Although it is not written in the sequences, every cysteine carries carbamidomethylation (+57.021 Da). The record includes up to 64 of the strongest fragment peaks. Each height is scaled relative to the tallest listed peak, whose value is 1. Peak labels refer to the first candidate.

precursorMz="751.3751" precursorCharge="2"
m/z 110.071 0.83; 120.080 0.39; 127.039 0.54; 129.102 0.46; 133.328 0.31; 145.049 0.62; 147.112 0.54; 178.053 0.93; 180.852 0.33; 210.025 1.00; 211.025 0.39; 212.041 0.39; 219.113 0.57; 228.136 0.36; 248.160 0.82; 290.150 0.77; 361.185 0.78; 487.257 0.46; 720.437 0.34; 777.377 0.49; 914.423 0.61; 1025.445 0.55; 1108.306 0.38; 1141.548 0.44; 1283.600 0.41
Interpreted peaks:
  147.112 y1 +K
  248.160 y2 +T
  777.377 y8
  914.423 y9 +H
  1141.548 y11 +VQ
  219.113 b2 +FA
  290.150 b3 +A
  361.185 b4 +A
  129.102 y1-H2O
  1025.445 y10-NH3
  110.071 H immonium
  120.080 F immonium
Sequences that fit:
1. FAAAVQHGNDGSVTK [0.99]
Calculated monoisotopic mass: 1500.7321 Da
Precursor mass error: +2.4 ppm
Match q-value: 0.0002
Precursor neutral mass: 1500.736 Da
Order not fixed by the main ion series: F1-A2, V5-Q6, G8-V13

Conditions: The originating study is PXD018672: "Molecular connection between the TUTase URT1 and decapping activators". Biological source: Arabidopsis thaliana. Digestion enzyme: trypsin.